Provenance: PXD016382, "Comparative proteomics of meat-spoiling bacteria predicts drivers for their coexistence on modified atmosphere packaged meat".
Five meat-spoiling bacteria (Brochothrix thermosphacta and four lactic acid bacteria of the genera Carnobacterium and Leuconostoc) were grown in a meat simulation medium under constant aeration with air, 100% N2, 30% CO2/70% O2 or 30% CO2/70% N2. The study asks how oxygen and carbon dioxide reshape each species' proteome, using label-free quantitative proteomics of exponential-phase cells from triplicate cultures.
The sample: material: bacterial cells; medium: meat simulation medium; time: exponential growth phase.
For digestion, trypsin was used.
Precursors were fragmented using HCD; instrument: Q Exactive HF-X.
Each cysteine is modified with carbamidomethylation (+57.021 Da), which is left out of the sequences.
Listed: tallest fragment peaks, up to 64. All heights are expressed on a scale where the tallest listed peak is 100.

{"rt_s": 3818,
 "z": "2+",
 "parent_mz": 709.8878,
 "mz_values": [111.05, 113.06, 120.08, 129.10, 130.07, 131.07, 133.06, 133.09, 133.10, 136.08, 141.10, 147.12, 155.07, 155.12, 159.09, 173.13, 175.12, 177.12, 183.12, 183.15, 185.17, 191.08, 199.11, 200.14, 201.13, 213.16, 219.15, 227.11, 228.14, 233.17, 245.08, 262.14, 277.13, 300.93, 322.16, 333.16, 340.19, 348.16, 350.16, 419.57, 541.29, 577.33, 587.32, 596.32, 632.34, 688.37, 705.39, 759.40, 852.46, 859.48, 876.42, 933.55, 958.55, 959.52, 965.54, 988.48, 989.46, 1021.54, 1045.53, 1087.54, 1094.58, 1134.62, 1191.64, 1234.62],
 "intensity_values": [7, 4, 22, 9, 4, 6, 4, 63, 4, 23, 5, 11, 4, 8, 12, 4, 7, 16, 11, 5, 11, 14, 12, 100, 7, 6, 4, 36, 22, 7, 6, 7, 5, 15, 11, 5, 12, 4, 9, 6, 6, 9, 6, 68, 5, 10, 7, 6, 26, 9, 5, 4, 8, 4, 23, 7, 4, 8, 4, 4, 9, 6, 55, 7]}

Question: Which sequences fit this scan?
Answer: NIPEIFQTTIDK [99%]

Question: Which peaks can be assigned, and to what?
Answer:
147.12,y1
262.14,y2
577.33,y5
705.39,y6
852.46,y7
965.54,y8
1094.58,y9
1191.64,y10
596.32,y10++
228.14,b2
129.10,y1-H2O
587.32,y10-H2O++
200.14,a2
199.11,PE-CO internal
227.11,PE internal
340.19,IPE internal
120.08,imm. F

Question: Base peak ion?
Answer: m/z 200.14 represents a2, namely the first 2 residues (NI), charge 1+, minus CO.

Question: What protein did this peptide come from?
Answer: Stress response regulator gls24 homolog (MX635_07815, A0AAW8RDU4, Carnobacterium divergens), residues 95 to 106; the same sequence is also encoded elsewhere (other genes: 1).